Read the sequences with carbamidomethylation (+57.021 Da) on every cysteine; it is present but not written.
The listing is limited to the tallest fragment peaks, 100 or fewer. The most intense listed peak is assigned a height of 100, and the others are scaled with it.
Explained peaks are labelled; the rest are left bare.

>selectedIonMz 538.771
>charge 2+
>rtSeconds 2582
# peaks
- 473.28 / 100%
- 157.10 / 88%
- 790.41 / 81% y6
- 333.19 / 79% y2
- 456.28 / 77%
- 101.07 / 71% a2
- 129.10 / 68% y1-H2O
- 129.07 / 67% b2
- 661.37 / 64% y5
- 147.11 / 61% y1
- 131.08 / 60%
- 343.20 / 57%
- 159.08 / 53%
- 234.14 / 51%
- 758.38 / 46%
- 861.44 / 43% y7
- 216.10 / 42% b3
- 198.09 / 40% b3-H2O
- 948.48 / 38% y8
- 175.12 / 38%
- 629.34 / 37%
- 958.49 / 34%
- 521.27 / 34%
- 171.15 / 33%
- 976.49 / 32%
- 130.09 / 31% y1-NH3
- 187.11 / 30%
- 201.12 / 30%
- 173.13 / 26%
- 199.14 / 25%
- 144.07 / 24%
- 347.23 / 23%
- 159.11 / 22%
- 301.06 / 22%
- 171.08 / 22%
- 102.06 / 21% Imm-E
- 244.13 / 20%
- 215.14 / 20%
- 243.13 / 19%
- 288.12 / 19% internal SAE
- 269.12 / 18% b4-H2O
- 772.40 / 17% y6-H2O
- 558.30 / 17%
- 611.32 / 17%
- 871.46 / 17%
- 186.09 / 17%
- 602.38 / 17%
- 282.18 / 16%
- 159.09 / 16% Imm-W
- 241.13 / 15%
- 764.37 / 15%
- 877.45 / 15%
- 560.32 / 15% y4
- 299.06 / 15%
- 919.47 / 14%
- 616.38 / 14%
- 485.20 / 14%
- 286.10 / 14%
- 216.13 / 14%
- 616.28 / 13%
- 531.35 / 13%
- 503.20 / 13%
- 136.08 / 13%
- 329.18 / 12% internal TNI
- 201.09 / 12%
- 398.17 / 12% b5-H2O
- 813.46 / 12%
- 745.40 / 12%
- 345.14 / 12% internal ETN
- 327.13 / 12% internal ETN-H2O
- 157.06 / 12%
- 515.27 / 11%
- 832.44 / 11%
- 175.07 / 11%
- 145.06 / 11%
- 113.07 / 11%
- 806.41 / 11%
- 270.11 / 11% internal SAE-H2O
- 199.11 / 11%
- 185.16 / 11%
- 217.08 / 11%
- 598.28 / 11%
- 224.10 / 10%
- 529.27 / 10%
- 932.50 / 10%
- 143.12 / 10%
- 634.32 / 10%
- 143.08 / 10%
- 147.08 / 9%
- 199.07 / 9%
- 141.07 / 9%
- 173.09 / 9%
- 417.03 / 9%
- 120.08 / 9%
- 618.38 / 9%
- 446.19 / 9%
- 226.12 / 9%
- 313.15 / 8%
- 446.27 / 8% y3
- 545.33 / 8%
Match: GASAETNIWK [near certain, 99%]
Molecular formula: C47H73N13O16
Share of listed intensity explained: 35%
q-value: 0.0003
From protein: Chlorophyll synthase (AXG93_2402s1100, A0A176VUT1)
Position in protein: 96-105
Protein's organism: Marchantia polymorpha
Neutral mass: 1075.527 Da

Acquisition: Taxon: Marchantia polymorpha. The sample: run type: fraction series; material: thallus with rhizoids; pooled conditions: Tak-1, Tak-2, Mpfer-1, Mpmri-1; extract: strong cation exchange fractionation; fraction: SCX fraction 5. The digest was prepared with trypsin. Spectra from Q Exactive Plus, fragmentation method HCD.